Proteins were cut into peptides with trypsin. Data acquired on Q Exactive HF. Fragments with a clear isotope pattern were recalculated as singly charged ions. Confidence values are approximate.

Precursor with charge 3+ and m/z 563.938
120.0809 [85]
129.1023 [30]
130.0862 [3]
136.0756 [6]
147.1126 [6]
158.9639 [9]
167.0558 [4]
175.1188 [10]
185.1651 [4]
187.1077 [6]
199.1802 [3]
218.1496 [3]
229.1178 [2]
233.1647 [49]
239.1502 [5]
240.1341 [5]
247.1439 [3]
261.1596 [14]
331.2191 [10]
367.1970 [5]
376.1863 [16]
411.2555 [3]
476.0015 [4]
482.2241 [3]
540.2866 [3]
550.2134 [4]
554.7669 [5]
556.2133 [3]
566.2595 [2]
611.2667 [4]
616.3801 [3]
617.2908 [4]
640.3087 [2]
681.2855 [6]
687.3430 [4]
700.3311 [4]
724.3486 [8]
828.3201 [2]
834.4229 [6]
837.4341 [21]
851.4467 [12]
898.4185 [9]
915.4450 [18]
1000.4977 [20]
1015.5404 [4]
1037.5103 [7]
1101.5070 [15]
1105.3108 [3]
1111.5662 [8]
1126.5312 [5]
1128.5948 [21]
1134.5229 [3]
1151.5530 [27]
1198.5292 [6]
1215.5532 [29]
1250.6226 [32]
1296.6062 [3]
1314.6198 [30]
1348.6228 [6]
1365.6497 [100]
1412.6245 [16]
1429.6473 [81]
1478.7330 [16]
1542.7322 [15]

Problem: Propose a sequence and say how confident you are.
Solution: {"FLDVNGEPM[+15.9949]NPERR": "very strong, 99%"}

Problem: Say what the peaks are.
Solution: [(1365.6497, "y12-CH4SO+"), (120.0809, "immonium F"), (1429.6473, "y12+"), (233.1647, "a2+"), (1250.6226, "y11-CH4SO+"), (1314.6198, "y11+"), (1215.5532, "y10+"), (1151.5530, "y10-CH4SO+"), (915.4450, "y7+"), (376.1863, "b3+"), (1478.7330, "y13-CH4SO+"), (1412.6245, "y12-NH3+"), (1101.5070, "y9+"), (1542.7322, "y13+"), (261.1596, "b2+"), (851.4467, "y7-CH4SO+"), (175.1188, "y1+"), (331.2191, "y2+"), (898.4185, "y7-NH3+"), (1037.5103, "y9-CH4SO+"), (1198.5292, "y10-NH3+"), (540.2866, "y4-NH3+"), (1296.6062, "y11-H2O+"), (229.1178, "internal-LD")]

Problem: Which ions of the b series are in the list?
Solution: b2 and b3.

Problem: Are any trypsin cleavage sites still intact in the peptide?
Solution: 1 missed: after R13.